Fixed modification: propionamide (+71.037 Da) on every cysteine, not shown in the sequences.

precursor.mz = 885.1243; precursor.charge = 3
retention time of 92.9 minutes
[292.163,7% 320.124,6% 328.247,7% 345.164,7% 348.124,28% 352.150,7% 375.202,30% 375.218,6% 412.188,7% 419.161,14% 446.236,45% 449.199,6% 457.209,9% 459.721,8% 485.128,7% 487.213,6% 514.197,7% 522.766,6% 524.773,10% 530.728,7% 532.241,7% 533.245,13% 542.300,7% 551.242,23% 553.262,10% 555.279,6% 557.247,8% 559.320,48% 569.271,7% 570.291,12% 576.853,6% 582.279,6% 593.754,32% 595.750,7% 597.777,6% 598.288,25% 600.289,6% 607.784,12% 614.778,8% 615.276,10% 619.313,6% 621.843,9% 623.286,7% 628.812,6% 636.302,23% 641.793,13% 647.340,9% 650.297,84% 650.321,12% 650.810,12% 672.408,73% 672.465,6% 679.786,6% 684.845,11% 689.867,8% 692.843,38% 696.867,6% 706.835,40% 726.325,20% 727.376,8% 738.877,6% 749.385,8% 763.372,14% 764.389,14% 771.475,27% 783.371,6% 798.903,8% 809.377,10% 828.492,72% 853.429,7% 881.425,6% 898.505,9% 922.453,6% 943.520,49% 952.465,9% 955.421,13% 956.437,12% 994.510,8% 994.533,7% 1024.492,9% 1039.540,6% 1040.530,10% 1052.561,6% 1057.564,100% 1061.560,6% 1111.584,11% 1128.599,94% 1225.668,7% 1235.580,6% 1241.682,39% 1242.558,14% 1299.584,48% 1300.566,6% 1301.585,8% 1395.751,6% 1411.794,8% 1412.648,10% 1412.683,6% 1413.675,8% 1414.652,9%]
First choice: AM(+15.99)EAIGHAGTCLGILANDGVLLAAER
Confidence in the match: 0.99
Not ruled out: none found
Formula: C112H189N33O37S2
Monoisotopic mass: 2652.3364 Da
Bond coverage: 17 of 25
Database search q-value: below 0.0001
Source protein: Proteasome subunit alpha type-4 (PSMA4, P25789)
Residues: 24-49
Taxon: Homo sapiens
Order taken from the database: A1-E3, G6-H7, A8-T10, C11-L12, A24-R26
Peaks accounted for: y3 (375.202); y4 (446.236); y5 (559.320); y6 (672.408); y7 (771.475); y8 (828.492); y9 (943.520); y10 (1057.564); y11 (1128.599); y12 (1241.682); y14 (1411.794); y21++ (1061.560); b3 (348.124); b4 (419.161); b5 (532.241); b7 (726.325); b10 (955.421); b12 (1242.558); b13 (1299.584); b13++ (650.297); b14 (1412.683); b14++ (706.835); b15++ (763.372); b16++ (798.903); y5-NH3 (542.300); y10-H2O (1039.540); y10-NH3 (1040.530); y11-NH3 (1111.584); y21-H2O++ (1052.561); b13-CH4SO (1235.580); a3 (320.124); b14 isotope (1413.675)

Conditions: Taxonomy: Homo sapiens. Recorded for this sample: material: cerebral cortex; clinical group: chronic traumatic encephalopathy; extract: sarkosyl-insoluble fraction. The peptides result from digestion with trypsin. The experiment used timsTOF Pro as its mass spectrometer.